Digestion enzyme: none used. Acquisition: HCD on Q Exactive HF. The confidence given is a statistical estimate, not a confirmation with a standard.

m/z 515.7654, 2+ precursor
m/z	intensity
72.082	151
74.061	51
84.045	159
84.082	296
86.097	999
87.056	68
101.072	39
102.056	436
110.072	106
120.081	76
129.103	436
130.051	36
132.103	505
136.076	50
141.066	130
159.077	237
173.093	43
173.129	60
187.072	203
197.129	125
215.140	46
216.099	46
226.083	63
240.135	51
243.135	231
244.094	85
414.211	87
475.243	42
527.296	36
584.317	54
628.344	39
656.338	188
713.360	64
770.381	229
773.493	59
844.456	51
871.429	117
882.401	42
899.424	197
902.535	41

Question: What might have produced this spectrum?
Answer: GEARLENEI - confident

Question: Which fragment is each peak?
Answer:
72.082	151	unknown
74.061	51	unknown
84.045	159	imm(E-H2O)
84.082	296	unknown
86.097	999	imm(L/I)
87.056	68	imm(N)
101.072	39	unknown
102.056	436	imm(E)
110.072	106	unknown
120.081	76	unknown
129.103	436	unknown
130.051	36	unknown
132.103	505	y1
136.076	50	unknown
141.066	130	unknown
159.077	237	a2
173.093	43	unknown
173.129	60	unknown
187.072	203	b2
197.129	125	unknown
215.140	46	unknown
216.099	46	internal-EN-CO
226.083	63	internal-EN-H2O
240.135	51	unknown
243.135	231	y2-H2O
244.094	85	internal-EN
414.211	87	b4
475.243	42	unknown
527.296	36	b5
584.317	54	unknown
628.344	39	a6
656.338	188	b6
713.360	64	unknown
770.381	229	b7
773.493	59	unknown
844.456	51	y7
871.429	117	a8
882.401	42	b8-NH3
899.424	197	b8
902.535	41	unknown

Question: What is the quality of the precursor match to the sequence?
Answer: The calculated m/z comes out at 515.7618, for an error of +6.9 ppm.

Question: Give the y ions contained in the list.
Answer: y1 and y7.

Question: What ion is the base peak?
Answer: The ion observed at m/z 86.097 is imm(L/I). It represents the immonium ion of leucine or isoleucine.

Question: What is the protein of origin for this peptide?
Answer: Transcriptional regulator Kaiso (ZBTB33, Q86T24), residues 455 to 463.